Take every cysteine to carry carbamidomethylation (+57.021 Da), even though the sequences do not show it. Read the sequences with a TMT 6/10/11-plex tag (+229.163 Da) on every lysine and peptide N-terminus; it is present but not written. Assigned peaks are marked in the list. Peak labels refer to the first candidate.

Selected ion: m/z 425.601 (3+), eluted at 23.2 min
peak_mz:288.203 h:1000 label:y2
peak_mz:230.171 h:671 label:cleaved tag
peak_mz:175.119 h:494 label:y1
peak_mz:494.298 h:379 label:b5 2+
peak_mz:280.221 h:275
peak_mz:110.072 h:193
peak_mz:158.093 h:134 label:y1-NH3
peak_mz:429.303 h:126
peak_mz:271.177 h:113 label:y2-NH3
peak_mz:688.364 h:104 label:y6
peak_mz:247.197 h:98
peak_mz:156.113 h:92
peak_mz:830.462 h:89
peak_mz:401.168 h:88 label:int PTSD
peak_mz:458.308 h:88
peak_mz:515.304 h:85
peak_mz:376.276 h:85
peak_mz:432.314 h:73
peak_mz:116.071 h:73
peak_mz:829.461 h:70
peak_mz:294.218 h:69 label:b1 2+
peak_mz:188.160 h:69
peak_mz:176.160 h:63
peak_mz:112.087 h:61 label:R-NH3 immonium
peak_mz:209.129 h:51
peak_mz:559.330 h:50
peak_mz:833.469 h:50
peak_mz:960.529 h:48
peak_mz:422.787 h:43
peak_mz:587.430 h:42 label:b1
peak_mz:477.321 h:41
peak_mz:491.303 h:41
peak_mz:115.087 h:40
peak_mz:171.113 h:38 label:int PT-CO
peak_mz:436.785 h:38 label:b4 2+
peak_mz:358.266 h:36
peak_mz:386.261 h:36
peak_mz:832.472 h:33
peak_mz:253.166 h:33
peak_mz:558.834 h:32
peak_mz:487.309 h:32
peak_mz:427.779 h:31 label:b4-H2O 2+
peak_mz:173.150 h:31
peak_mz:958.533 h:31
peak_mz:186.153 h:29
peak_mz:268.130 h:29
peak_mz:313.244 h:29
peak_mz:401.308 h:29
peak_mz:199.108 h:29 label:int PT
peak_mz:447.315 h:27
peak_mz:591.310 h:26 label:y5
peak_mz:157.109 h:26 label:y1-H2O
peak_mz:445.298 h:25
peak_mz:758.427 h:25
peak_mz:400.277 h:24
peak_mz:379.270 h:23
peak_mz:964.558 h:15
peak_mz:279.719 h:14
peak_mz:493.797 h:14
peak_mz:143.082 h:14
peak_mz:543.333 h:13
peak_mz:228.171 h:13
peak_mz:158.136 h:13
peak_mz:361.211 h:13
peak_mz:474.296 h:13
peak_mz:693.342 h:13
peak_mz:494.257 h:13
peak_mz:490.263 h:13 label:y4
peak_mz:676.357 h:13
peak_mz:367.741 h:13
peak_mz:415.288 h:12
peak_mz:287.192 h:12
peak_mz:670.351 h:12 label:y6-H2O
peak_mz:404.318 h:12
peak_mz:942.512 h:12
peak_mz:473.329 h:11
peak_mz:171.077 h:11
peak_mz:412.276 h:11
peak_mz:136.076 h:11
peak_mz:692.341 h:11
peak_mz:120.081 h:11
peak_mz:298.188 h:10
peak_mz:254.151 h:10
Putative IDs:
  KPTSDLR (prob. 99%)
Modified residues: only the fixed ones
Elemental formula: C50[13C]8H101N13[15N]2O16
Monoisotopic mass: 1273.7760 Da
Share of listed intensity explained: 56%
Protein: Transforming, acidic coiled-coil containing protein 2 (Tacc2, E9Q8T1)
Position in protein: 448-454

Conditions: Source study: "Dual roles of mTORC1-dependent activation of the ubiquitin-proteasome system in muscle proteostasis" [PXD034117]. The sample was taken from Mus musculus. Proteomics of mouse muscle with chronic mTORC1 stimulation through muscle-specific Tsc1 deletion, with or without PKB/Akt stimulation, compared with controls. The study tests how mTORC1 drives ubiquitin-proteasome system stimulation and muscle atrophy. The sample: material: skeletal muscle. The proteins underwent trypsin digestion. Run on Q Exactive HF.